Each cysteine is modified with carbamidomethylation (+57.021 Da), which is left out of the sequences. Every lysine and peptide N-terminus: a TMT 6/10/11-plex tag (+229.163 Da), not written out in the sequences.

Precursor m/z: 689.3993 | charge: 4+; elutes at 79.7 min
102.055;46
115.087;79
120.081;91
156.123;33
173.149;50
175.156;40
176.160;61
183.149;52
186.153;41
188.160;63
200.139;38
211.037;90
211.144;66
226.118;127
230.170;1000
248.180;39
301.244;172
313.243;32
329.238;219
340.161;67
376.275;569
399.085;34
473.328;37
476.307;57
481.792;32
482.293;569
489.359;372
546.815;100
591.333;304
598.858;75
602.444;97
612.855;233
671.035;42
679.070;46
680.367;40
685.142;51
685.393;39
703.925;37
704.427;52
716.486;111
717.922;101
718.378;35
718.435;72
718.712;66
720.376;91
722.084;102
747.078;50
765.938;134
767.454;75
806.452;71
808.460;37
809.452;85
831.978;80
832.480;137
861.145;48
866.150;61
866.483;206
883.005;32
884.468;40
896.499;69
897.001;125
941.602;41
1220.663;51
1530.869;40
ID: VFDEFKPLVEEPQNLIK and a sodium ion in place of a proton (+21.982 Da), position not fixed by the fragments
Match confidence: probable
Other candidates: none close
Protein: Albumin (ALB, P02768)
Location: 397-413
Species: Homo sapiens
Observed mass: 2753.568 Da
Ion assignments:
102.055: imm E
120.081: imm F
183.149: int. PL-CO
211.144: int. PL
226.118: int. PQ
230.170: intact tag
301.244: a1
329.238: b1
340.161: int. PQN
376.275: y1
476.307: b2
489.359: y2
546.815: y7²⁺
591.333: b3
602.444: y3
612.855: b6²⁺
679.070: y13³⁺
685.142: p-NH3⁴⁺
685.393: p-NH3⁴⁺ 13C
716.486: y4
717.922: b8²⁺
720.376: b4
722.084: y14³⁺
765.938: y11²⁺
767.454: b9²⁺
809.452: y16³⁺
831.978: b10²⁺
832.480: b10²⁺ 13C
941.602: y6
1530.869: y11

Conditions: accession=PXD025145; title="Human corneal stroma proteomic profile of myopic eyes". Sample species: Homo sapiens. Conditions of this sample: run type: fraction series; material: corneal stroma tissue (surgical lenticule); clinical group: myopia; tmt channels: low myopia (3 pools) and high myopia (3 pools); fraction: fraction 11. Digested with trypsin. The instrument was Q Exactive, and the fragmentation method was HCD.